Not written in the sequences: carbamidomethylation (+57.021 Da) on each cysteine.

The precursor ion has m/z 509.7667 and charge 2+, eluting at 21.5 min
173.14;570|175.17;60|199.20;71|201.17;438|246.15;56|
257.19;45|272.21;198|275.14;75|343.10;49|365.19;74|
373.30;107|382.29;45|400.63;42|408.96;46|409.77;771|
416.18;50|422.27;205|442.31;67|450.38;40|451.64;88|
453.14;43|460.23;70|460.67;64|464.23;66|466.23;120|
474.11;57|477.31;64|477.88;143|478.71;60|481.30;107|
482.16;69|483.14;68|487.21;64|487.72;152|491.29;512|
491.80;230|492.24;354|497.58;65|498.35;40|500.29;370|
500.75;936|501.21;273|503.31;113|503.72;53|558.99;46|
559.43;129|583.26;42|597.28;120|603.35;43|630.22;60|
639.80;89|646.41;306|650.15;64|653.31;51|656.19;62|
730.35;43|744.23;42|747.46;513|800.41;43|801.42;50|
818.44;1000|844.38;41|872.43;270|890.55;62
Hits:
#1 SLATSHFQK	99%
Elemental formula: C45H71N13O14 | Theoretical neutral mass: 1017.5243 Da | Explained intensity: 59% | Protein: Myosin motor domain-containing protein (AB1Y20_003399, A0AB34JD81) | Location: 758-766 | Taxon: Prymnesium parvum | Observed mass: 1017.519 Da
Peak assignments:
a2	173.14
b2	201.17
y2-H2O	257.19
b3	272.21
y2	275.14
b4	373.30
y7^2	409.77
y3	422.27
b5-H2O	442.31
b5	460.23
y8^2	466.23
precursor-H2O^2	500.75
y4	559.43
b6	597.28
y5	646.41
y6-NH3	730.35
y6	747.46
y7-H2O	800.41
y7-NH3	801.42
y7	818.44
b8	872.43

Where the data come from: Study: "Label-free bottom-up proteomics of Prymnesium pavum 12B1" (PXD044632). Source organism: Prymnesium parvum. Conditions of this sample: strain: 12B1; material: lyophilized cell pellet; extract: tryptic peptides (urea/SDS lysate). The peptides result from digestion with trypsin. Instrument: Orbitrap Fusion, CID. Fragments were measured at unit resolution, so match them within 0.5 m/z.